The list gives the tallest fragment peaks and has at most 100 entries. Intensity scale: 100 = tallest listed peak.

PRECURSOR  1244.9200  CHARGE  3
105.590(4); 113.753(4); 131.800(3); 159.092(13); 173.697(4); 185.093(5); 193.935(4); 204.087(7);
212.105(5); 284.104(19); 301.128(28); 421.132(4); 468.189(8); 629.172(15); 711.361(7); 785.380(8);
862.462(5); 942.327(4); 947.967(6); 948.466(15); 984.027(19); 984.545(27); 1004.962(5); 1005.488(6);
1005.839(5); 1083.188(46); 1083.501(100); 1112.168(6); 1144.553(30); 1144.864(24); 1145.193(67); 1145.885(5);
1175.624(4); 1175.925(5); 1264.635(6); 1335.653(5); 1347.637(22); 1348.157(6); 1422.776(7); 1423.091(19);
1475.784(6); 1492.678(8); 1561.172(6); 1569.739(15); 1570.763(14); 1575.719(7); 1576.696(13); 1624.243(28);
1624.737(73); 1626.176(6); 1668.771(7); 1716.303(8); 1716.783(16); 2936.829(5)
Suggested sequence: WNPSPPAC[Carbamidomethyl]EPNSC[Carbamidomethyl]IN[Deamidated]LPDIPHASWETYPRPTK
Confidence: tentative, 45%
Close rivals: WNPSPPAC[Carbamidomethyl]EPN[Deamidated]SC[Carbamidomethyl]INLPDIPHASWETYPRPTK (doubtful, 30%); WNPSPPAC[Carbamidomethyl]EPNSC[Carbamidomethyl]INLPDIPHASWETYPRPTK with an M+1 precursor (doubtful, 15%)
Protein match: C4b-binding protein alpha chain (C4BPA, P04003) | Taxon: Homo sapiens | Observed mass: 3731.738 Da
Peak annotations (top candidate): 862.462 y7; 1264.635 y10; 1335.653 y11; 1569.739 y13; 785.380 y13^2; 947.967 y16^2; 1347.637 y23^2; 1624.737 y28^2; 1716.783 y30^2; 1144.864 y30^3; 301.128 b2; 284.104 b2-17; 468.189 b4-17; 159.092 imm W; 1145.193 y30^3+i

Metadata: Source organism: Homo sapiens. Recorded for this sample: material: formalin-fixed paraffin-embedded tumor tissue; clinical group: diffuse large B-cell lymphoma; mixed: patient tumor and super-SILAC cell line standard; extract: tryptic peptides, strong anion exchange fractionation. Protein cleavage by trypsin. Fragmentation technique: HCD.